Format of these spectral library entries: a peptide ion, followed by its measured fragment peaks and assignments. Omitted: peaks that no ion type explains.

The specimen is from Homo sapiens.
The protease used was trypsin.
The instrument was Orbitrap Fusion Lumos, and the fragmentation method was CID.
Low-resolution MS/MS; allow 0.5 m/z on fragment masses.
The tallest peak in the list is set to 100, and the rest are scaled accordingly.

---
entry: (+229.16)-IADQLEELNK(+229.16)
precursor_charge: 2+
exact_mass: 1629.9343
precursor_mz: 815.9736
Mz: [315.3,343.3,376.3,414.3,490.4,529.4,603.5,657.5,732.5,742.6,770.6,807.3,861.6,899.6,974.7,1028.6,1084.7,1085.7,1102.7,1103.8,1141.7,1142.7,1217.8,1255.7,1256.7,1288.8]
intensity: [7,16,17,11,17,100,23,18,26,4,19,37,22,23,18,28,23,27,72,5,14,6,19,16,5,40]
ann: ["a1","b1","y1","b2","y2","b3","y3","b4","y4","a5","b5","parent-18^2+","y5","b6","y6","b7","y7-18","y7-17","y7","y7 M+1","b8","b8 M+1","y8","b9","b9 M+1","y9"]
Match confidence: 99%

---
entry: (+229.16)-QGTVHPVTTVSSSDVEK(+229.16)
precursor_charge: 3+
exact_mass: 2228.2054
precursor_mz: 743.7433
Mz: [376.5,425.5,475.1,505.4,506.3,516.5,525.6,576.1,604.4,605.4,615.4,625.7,669.3,712.7,719.5,720.5,724.6,730.7,752.5,753.4,806.5,813.4,849.6,863.4,893.6,894.5,962.6,980.6,981.6,1079.7,1080.7,1180.7,1281.8]
intensity: [37,10,49,54,12,33,27,19,31,14,30,39,53,19,28,15,12,13,52,26,30,19,7,74,40,25,7,100,73,14,12,10,18]
ann: ["y1","b6^2+","b7^2+","y2","y2 M+1","b8-18^2+ or b3","b8^2+","b9^2+","y3","y3 M+1","b4","b10^2+","b11^2+","b12^2+","y4","y4 M+1","a5","y12-18^2+","b5","b5 M+1","y5","b14^2+","b6","b15^2+","y6","y6 M+1","y7-18","y7","y7 M+1","y8","y8 M+1","y9","y10"]
Match confidence: 99%

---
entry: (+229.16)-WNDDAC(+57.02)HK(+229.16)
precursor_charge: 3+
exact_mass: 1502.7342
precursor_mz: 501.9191
Mz: [257.3,337.3,359.3,372.8,376.4,377.6,380.8,416.2,421.5,430.3,495.4,496.0,513.4,514.5,530.4,544.9,564.9,645.4,646.5,673.6,674.7,760.4,761.4,831.5,832.5,991.5,992.5]
intensity: [65,32,2,100,91,3,7,13,8,87,3,26,83,2,6,3,20,66,2,33,11,99,7,49,3,40,3]
ann: ["y2^2+","y3^2+","y1-17","y4^2+","y1","y1 M+1","b4^2+","b5^2+ or b1","y5-18^2+","y5^2+","y2-18","parent-18^3+","y2","y2 M+1","b2","y7^2+","b7^2+","b3","b3 M+1","y3","y3 M+1","b4","b4 M+1","b5","b5 M+1","b6","b6 M+1"]
Match confidence: 99%